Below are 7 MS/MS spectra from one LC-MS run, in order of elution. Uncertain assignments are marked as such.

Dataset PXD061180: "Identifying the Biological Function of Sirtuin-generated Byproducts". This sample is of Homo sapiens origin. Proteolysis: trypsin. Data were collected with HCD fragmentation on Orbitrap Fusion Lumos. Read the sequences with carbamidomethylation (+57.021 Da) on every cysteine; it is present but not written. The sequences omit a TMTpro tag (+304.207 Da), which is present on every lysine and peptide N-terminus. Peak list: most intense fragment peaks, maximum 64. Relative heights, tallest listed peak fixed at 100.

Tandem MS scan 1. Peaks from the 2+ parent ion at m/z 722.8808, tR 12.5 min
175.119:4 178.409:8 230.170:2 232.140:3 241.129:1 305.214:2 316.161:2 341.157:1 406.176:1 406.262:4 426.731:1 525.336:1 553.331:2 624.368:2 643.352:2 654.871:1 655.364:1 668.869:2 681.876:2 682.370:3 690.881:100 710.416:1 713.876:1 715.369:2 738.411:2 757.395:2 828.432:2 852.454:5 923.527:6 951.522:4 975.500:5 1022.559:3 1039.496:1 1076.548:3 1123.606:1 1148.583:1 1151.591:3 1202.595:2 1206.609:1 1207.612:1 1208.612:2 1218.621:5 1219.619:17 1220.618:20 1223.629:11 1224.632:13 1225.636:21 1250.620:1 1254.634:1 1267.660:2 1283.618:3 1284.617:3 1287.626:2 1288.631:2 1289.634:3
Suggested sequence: TFANGGVATM[Oxidation]R - 0.90
Modifications: oxidation on M10
What each peak is:
175.119 4 y1
178.409 8 ?
230.170 2 ?
232.140 3 ?
241.129 1 ?
305.214 2 whole tag
316.161 2 ?
341.157 1 ?
406.176 1 y3-NH3
406.262 4 b1
426.731 1 ?
525.336 1 a2
553.331 2 b2
624.368 2 b3
643.352 2 y7-CH4SO
654.871 1 ?
655.364 1 ?
668.869 2 ?
681.876 2 ?
682.370 3 ?
690.881 100 parent-CH4SO^2+
710.416 1 a4
713.876 1 parent-H2O^2+
715.369 2 ?
738.411 2 b4
757.395 2 y8-CH4SO
828.432 2 y9-CH4SO
852.454 5 b6
923.527 6 a7
951.522 4 b7
975.500 5 y10-CH4SO
1022.559 3 b8
1039.496 1 y10
1076.548 3 ?
1123.606 1 b9
1148.583 1 ?
1151.591 3 ?
1202.595 2 ?
1206.609 1 ?
1207.612 1 ?
1208.612 2 ?
1218.621 5 ?
1219.619 17 ?
1220.618 20 ?
1223.629 11 ?
1224.632 13 ?
1225.636 21 ?
1250.620 1 ?
1254.634 1 ?
1267.660 2 ?
1283.618 3 ?
1284.617 3 ?
1287.626 2 ?
1288.631 2 ?
1289.634 3 ?

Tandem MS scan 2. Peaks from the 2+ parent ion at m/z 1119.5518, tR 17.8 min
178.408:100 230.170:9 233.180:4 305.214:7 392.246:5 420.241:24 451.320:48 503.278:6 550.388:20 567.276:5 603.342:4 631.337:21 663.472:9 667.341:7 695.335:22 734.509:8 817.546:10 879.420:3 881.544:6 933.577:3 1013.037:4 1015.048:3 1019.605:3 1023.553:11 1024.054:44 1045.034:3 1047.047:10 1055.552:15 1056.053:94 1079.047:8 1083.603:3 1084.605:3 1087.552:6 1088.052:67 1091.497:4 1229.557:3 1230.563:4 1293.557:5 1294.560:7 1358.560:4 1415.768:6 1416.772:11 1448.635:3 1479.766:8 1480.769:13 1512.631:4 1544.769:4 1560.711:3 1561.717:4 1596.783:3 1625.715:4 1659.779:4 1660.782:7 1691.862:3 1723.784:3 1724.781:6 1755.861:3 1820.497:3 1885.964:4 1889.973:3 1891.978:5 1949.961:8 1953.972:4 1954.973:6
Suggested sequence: DMQPSM[Dioxidation]ESDM[Oxidation]ALVK - 0.75; alternatively DM[Dioxidation]QPSMESDM[Oxidation]ALVK - 0.15
These differ only in where the modification sits.
What each peak is (top candidate):
178.408 100 ?
230.170 9 ?
233.180 4 ?
305.214 7 whole tag
392.246 5 a1
420.241 24 b1
451.320 48 y1
503.278 6 ?
550.388 20 y2
567.276 5 ?
603.342 4 ?
631.337 21 ?
663.472 9 y3
667.341 7 ?
695.335 22 ?
734.509 8 y4
817.546 10 y5-CH4SO
879.420 3 ?
881.544 6 y5
933.577 3 ?
1013.037 4 ?
1015.048 3 ?
1019.605 3 y7-CH4SO
1023.553 11 ?
1024.054 44 ?
1045.034 3 ?
1047.047 10 ?
1055.552 15 ?
1056.053 94 ?
1079.047 8 ?
1083.603 3 y7
1084.605 3 y7 isotope
1087.552 6 parent-CH4SO^2+
1088.052 67 ?
1091.497 4 ?
1229.557 3 ?
1230.563 4 ?
1293.557 5 ?
1294.560 7 ?
1358.560 4 ?
1415.768 6 ?
1416.772 11 ?
1448.635 3 ?
1479.766 8 ?
1480.769 13 ?
1512.631 4 ?
1544.769 4 ?
1560.711 3 ?
1561.717 4 ?
1596.783 3 ?
1625.715 4 ?
1659.779 4 ?
1660.782 7 ?
1691.862 3 ?
1723.784 3 b13-CH4SO
1724.781 6 b13-CH4SO isotope
1755.861 3 ?
1820.497 3 ?
1885.964 4 ?
1889.973 3 ?
1891.978 5 ?
1949.961 8 ?
1953.972 4 ?
1954.973 6 ?

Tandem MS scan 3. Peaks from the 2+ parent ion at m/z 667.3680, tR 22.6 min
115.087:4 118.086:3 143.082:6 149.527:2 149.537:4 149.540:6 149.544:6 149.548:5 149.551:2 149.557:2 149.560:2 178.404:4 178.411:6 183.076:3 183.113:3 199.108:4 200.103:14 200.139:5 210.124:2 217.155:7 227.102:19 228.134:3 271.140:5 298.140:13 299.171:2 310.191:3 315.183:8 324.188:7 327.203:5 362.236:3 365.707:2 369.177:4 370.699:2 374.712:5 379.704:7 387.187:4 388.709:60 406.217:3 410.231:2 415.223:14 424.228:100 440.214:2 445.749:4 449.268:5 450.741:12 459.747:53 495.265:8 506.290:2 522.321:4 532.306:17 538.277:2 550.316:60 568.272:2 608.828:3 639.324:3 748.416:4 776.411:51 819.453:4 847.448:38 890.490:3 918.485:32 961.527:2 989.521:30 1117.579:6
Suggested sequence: GSTPEAAAQVV - 0.99
Modifications: only the fixed ones
What each peak is:
115.087 4 ?
118.086 3 y1
143.082 6 ?
149.527 2 ?
149.537 4 ?
149.540 6 ?
149.544 6 ?
149.548 5 ?
149.551 2 ?
149.557 2 ?
149.560 2 ?
178.404 4 ?
178.411 6 ?
183.076 3 ?
183.113 3 ?
199.108 4 ?
200.103 14 ?
200.139 5 ?
210.124 2 ?
217.155 7 y2
227.102 19 ?
228.134 3 ?
271.140 5 int(AAQ)
298.140 13 int(PEA)
299.171 2 int(AQV)
310.191 3 ?
315.183 8 ?
324.188 7 ?
327.203 5 y3-H2O
362.236 3 b1
365.707 2 ?
369.177 4 int(PEAA)
370.699 2 ?
374.712 5 ?
379.704 7 ?
387.187 4 ?
388.709 60 ?
406.217 3 ?
410.231 2 ?
415.223 14 ?
424.228 100 ?
440.214 2 int(PEAAA)
445.749 4 ?
449.268 5 b2
450.741 12 ?
459.747 53 ?
495.265 8 ?
506.290 2 ?
522.321 4 a3
532.306 17 b3-H2O
538.277 2 ?
550.316 60 b3
568.272 2 int(PEAAAQ)
608.828 3 ?
639.324 3 ?
748.416 4 a5
776.411 51 b5
819.453 4 a6
847.448 38 b6
890.490 3 a7
918.485 32 b7
961.527 2 a8
989.521 30 b8
1117.579 6 b9

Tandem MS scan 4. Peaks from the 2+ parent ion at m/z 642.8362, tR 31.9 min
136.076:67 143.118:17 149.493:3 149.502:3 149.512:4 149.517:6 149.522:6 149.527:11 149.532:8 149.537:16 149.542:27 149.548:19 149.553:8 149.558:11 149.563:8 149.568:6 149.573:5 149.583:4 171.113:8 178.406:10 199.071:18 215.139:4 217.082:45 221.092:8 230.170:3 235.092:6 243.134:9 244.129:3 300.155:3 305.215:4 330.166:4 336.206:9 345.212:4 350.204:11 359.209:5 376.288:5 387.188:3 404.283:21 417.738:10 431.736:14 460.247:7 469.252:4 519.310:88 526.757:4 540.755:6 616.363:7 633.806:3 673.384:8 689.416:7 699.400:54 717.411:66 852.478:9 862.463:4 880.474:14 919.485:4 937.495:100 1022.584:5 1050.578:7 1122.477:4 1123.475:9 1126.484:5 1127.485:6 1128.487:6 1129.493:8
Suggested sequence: VDPTYGLES - 0.99
Modifications: only the fixed ones
What each peak is:
136.076 67 immonium Y
143.118 17 int(GL-CO)
149.493 3 ?
149.502 3 ?
149.512 4 ?
149.517 6 ?
149.522 6 ?
149.527 11 ?
149.532 8 ?
149.537 16 ?
149.542 27 ?
149.548 19 ?
149.553 8 ?
149.558 11 ?
149.563 8 ?
149.568 6 ?
149.573 5 ?
149.583 4 ?
171.113 8 int(GL)
178.406 10 ?
199.071 18 ?
215.139 4 int(LE-CO)
217.082 45 y2-H2O
221.092 8 int(YG)
230.170 3 ?
235.092 6 y2
243.134 9 int(LE)
244.129 3 ?
300.155 3 int(GLE)
305.215 4 whole tag
330.166 4 y3-H2O
336.206 9 ?
345.212 4 ?
350.204 11 ?
359.209 5 ?
376.288 5 a1
387.188 3 y4-H2O
404.283 21 b1
417.738 10 ?
431.736 14 ?
460.247 7 ?
469.252 4 ?
519.310 88 b2
526.757 4 ?
540.755 6 ?
616.363 7 b3
633.806 3 ?
673.384 8 ?
689.416 7 a4
699.400 54 b4-H2O
717.411 66 b4
852.478 9 a5
862.463 4 b5-H2O
880.474 14 b5
919.485 4 b6-H2O
937.495 100 b6
1022.584 5 a7
1050.578 7 b7
1122.477 4 ?
1123.475 9 ?
1126.484 5 ?
1127.485 6 ?
1128.487 6 ?
1129.493 8 ?

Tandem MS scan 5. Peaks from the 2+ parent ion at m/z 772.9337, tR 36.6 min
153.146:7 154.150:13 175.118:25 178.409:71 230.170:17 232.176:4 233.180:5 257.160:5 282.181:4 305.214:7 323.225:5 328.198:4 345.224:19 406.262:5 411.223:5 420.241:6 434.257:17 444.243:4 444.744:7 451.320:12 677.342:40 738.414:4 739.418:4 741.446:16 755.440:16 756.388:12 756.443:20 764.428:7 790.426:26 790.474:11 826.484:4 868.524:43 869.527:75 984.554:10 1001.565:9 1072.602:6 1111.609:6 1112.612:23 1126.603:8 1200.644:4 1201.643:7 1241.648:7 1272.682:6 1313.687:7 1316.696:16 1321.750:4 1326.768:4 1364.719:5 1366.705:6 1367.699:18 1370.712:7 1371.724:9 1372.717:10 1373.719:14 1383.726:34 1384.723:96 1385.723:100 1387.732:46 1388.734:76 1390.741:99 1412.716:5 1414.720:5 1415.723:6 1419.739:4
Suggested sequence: EQDLPLAEAVR - 0.99
Modifications: only the fixed ones
What each peak is:
153.146 7 ?
154.150 13 ?
175.118 25 y1
178.409 71 ?
230.170 17 ?
232.176 4 ?
233.180 5 ?
257.160 5 y2-NH3
282.181 4 ?
305.214 7 whole tag
323.225 5 ?
328.198 4 y3-NH3
345.224 19 y3
406.262 5 a1
411.223 5 ?
420.241 6 ?
434.257 17 b1
444.243 4 ?
444.744 7 ?
451.320 12 ?
677.342 40 b3
738.414 4 y7-NH3
739.418 4 ?
741.446 16 ?
755.440 16 y7
756.388 12 ?
756.443 20 ?
764.428 7 ?
790.426 26 b4
790.474 11 ?
826.484 4 ?
868.524 43 y8
869.527 75 ?
984.554 10 ?
1001.565 9 ?
1072.602 6 ?
1111.609 6 y10
1112.612 23 ?
1126.603 8 ?
1200.644 4 b8
1201.643 7 ?
1241.648 7 ?
1272.682 6 ?
1313.687 7 ?
1316.696 16 ?
1321.750 4 ?
1326.768 4 ?
1364.719 5 ?
1366.705 6 ?
1367.699 18 ?
1370.712 7 ?
1371.724 9 ?
1372.717 10 ?
1373.719 14 ?
1383.726 34 ?
1384.723 96 ?
1385.723 100 ?
1387.732 46 ?
1388.734 76 ?
1390.741 99 ?
1412.716 5 ?
1414.720 5 ?
1415.723 6 ?
1419.739 4 ?

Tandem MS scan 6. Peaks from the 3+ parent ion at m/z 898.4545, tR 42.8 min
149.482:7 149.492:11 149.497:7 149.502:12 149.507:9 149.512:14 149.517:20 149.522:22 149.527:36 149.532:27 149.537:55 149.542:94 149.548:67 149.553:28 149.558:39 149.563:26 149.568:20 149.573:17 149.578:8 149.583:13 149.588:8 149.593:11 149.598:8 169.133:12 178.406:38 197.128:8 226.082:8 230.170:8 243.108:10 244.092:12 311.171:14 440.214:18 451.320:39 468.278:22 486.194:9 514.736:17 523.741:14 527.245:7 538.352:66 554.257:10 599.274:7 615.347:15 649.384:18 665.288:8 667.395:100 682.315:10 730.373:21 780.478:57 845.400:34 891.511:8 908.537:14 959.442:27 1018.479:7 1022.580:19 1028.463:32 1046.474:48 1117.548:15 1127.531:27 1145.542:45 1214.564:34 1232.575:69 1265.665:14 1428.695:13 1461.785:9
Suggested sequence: YFDDNSVSPVNENQIESK - 0.99
Modifications: only the fixed ones
What each peak is:
149.482 7 ?
149.492 11 ?
149.497 7 ?
149.502 12 ?
149.507 9 ?
149.512 14 ?
149.517 20 ?
149.522 22 ?
149.527 36 ?
149.532 27 ?
149.537 55 ?
149.542 94 ?
149.548 67 ?
149.553 28 ?
149.558 39 ?
149.563 26 ?
149.568 20 ?
149.573 17 ?
149.578 8 ?
149.583 13 ?
149.588 8 ?
149.593 11 ?
149.598 8 ?
169.133 12 int(PV-CO)
178.406 38 ?
197.128 8 int(PV)
226.082 8 int(NE-H2O)
230.170 8 ?
243.108 10 int(NQ)
244.092 12 int(NE)
311.171 14 int(PVN)
440.214 18 int(PVNE)
451.320 39 y1
468.278 22 b1
486.194 9 int(NENQ)
514.736 17 ?
523.741 14 ?
527.245 7 ?
538.352 66 y2
554.257 10 int(PVNEN)
599.274 7 ?
615.347 15 b2
649.384 18 y3-H2O
665.288 8 ?
667.395 100 y3
682.315 10 int(PVNENQ)
730.373 21 b3
780.478 57 y4
845.400 34 b4
891.511 8 y5-NH3
908.537 14 y5
959.442 27 b5
1018.479 7 a6
1022.580 19 y6
1028.463 32 b6-H2O
1046.474 48 b6
1117.548 15 a7
1127.531 27 b7-H2O
1145.542 45 b7
1214.564 34 b8-H2O
1232.575 69 b8
1265.665 14 y8
1428.695 13 b10
1461.785 9 y10

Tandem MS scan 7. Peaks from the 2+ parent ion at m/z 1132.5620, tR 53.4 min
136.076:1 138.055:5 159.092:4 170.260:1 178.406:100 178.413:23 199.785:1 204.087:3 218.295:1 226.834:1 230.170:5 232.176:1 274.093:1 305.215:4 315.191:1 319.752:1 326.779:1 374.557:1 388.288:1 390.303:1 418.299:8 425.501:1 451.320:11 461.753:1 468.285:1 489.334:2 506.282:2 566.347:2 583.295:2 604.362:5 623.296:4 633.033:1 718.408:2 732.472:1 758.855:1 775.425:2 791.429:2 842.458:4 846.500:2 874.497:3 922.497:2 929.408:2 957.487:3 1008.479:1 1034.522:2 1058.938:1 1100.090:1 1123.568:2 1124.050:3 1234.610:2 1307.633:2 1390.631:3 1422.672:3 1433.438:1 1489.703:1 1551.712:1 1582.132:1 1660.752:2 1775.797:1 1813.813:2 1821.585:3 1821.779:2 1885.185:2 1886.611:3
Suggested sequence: LADNGVCCIDEFDK - 0.99
Modifications: only the fixed ones
What each peak is:
136.076 1 ?
138.055 5 ?
159.092 4 ?
170.260 1 ?
178.406 100 ?
178.413 23 ?
199.785 1 ?
204.087 3 ?
218.295 1 ?
226.834 1 ?
230.170 5 ?
232.176 1 ?
274.093 1 ?
305.215 4 whole tag
315.191 1 ?
319.752 1 ?
326.779 1 ?
374.557 1 ?
388.288 1 ?
390.303 1 a1
418.299 8 b1
425.501 1 ?
451.320 11 y1
461.753 1 ?
468.285 1 ?
489.334 2 b2
506.282 2 ?
566.347 2 y2
583.295 2 ?
604.362 5 b3
623.296 4 ?
633.033 1 ?
718.408 2 b4
732.472 1 ?
758.855 1 ?
775.425 2 b5
791.429 2 ?
842.458 4 y4
846.500 2 a6
874.497 3 b6
922.497 2 ?
929.408 2 ?
957.487 3 y5
1008.479 1 ?
1034.522 2 b7
1058.938 1 ?
1100.090 1 ?
1123.568 2 parent-H2O^2+
1124.050 3 parent-NH3^2+
1234.610 2 ?
1307.633 2 b9
1390.631 3 y8
1422.672 3 b10
1433.438 1 ?
1489.703 1 y9
1551.712 1 b11
1582.132 1 ?
1660.752 2 y11
1775.797 1 y12
1813.813 2 b13
1821.585 3 ?
1821.779 2 ?
1885.185 2 ?
1886.611 3 ?